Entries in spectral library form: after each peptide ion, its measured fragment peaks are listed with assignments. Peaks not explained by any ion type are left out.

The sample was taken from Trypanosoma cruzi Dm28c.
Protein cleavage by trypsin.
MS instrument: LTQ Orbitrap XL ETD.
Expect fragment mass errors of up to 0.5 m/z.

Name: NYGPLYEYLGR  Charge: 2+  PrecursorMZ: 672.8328
{250.05, 0.24} [a2]
{278.17, 0.16} [b2]
{335.08, 0.10} [b3]
{505.68, 0.15} [y8^2+]
{508.30, 0.19} [y4]
{528.29, 0.09} [b5-NH3]
{534.36, 0.40} [y9^2+]
{545.27, 0.09} [b5]
{637.32, 0.50} [y5]
{638.37, 0.19} [y5 isotope]
{691.32, 0.13} [b6-NH3]
{800.29, 0.41} [y6]
{801.40, 0.23} [y6 isotope]
{820.37, 0.09} [b7-NH3]
{913.44, 0.11} [y7]
{1010.44, 0.57} [y8]
{1011.50, 0.26} [y8 isotope]
{1067.51, 1.00} [y9]
{1068.58, 0.49} [y9 isotope]
P(correct): 0.99

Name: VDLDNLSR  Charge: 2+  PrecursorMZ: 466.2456
{175.04, 0.04} [y1]
{187.14, 0.09} [a2]
{215.03, 0.28} [b2]
{262.09, 0.26} [y2]
{328.15, 0.08} [b3]
{359.30, 0.28} [y6^2+]
{375.27, 0.17} [y3]
{376.39, 0.03} [y3 isotope]
{416.85, 0.05} [y7^2+]
{425.21, 0.12} [b4-H2O]
{489.26, 0.38} [y4]
{490.30, 0.13} [y4 isotope]
{540.30, 0.04} [b5-NH3]
{604.33, 0.65} [y5]
{605.29, 0.17} [y5 isotope]
{642.30, 0.05} [a6]
{653.37, 0.06} [b6-NH3]
{670.30, 0.05} [b6]
{717.35, 1.00} [y6]
{718.35, 0.29} [y6 isotope]
{814.45, 0.04} [y7-H2O]
{832.40, 0.21} [y7]
{833.43, 0.09} [y7 isotope]
P(correct): 0.99

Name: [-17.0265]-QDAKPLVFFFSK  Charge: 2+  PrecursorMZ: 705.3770
{381.27, 0.05} [y3]
{408.25, 0.07} [b4-H2O]
{528.24, 0.07} [y4]
{592.52, 0.13} [y10^2+]
{636.25, 0.06} [b6]
{657.34, 0.05} [y5-H2O]
{658.38, 0.13} [y5-NH3]
{675.35, 0.25} [y5]
{676.36, 0.11} [y5 isotope]
{735.45, 0.10} [b7]
{774.40, 0.13} [y6]
{775.47, 0.05} [y6 isotope]
{882.49, 0.07} [b8]
{887.54, 0.06} [y7]
{984.51, 1.00} [y8]
{985.55, 0.44} [y8 isotope]
{1029.58, 0.06} [b9]
P(correct): 0.99

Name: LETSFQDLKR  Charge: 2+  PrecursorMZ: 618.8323
{243.10, 0.13} [b2]
{416.32, 0.23} [y3]
{447.34, 0.14} [y7^2+]
{497.90, 1.00} [y8^2+]
{531.38, 0.22} [y4]
{562.41, 0.23} [y9^2+]
{659.41, 0.33} [y5]
{806.51, 0.30} [y6]
{893.53, 0.27} [y7]
{894.48, 0.12} [y7 isotope]
{994.54, 0.43} [y8]
{995.52, 0.16} [y8 isotope]
P(correct): 0.99

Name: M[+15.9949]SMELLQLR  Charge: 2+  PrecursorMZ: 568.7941
{235.08, 0.16} [b2]
{288.15, 0.33} [y2]
{366.15, 0.28} [b3]
{416.24, 0.83} [y3]
{417.32, 0.18} [y3 isotope]
{495.14, 0.27} [b4]
{529.34, 1.00} [y4]
{530.34, 0.29} [y4 isotope]
{590.16, 0.21} [b5-H2O]
{608.15, 0.24} [b5]
{642.44, 0.88} [y5]
{643.43, 0.23} [y5 isotope]
{721.30, 0.21} [b6]
{771.47, 0.90} [y6]
{772.48, 0.34} [y6 isotope]
{849.41, 0.13} [b7]
{902.51, 0.42} [y7]
{903.48, 0.13} [y7 isotope]
P(correct): 0.99